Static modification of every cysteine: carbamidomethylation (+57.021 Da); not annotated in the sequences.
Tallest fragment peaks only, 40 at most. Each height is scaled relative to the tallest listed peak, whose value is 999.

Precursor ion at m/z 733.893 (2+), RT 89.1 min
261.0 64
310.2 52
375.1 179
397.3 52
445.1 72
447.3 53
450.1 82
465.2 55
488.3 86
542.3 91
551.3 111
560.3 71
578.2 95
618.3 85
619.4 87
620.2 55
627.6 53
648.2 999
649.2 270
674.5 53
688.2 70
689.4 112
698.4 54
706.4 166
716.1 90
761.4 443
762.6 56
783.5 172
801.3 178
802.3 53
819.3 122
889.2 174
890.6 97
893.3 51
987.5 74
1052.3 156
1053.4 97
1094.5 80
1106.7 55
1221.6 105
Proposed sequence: LSTLYQLPTM(+15.99)QR (secure)
Modifications: oxidation on M10
Share of listed intensity explained: 66%
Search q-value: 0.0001
Protein match: Transcription-repair-coupling factor (mfd, P30958)
Position in protein: 92-103
Organism: Escherichia coli
Order not fixed by the main ion series: L1-L4, M10-R12
Matched peaks:
261.0 64 ?
310.2 52 ?
375.1 179 ?
397.3 52 b4-H2O
445.1 72 y7++
447.3 53 ?
450.1 82 y3
465.2 55 ?
488.3 86 ?
542.3 91 ?
551.3 111 y4
560.3 71 b5-H2O
578.2 95 b5
618.3 85 ?
619.4 87 ?
620.2 55 ?
627.6 53 ?
648.2 999 y5
649.2 270 y5 13C
674.5 53 ?
688.2 70 b6-H2O
689.4 112 b6-NH3
698.4 54 ?
706.4 166 b6
716.1 90 ?
761.4 443 y6
762.6 56 y6 13C
783.5 172 ?
801.3 178 b7-H2O
802.3 53 ?
819.3 122 b7
889.2 174 y7
890.6 97 ?
893.3 51 ?
987.5 74 ?
1052.3 156 y8
1053.4 97 y8 13C
1094.5 80 ?
1106.7 55 ?
1221.6 105 ?

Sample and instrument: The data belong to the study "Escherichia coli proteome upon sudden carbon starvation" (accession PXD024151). Species sampled: Escherichia coli. Sample details: material: cells. The protease here was trypsin. Acquired on LTQ Orbitrap Elite with CID. Fragment masses are of low resolution, good to about 0.5 m/z.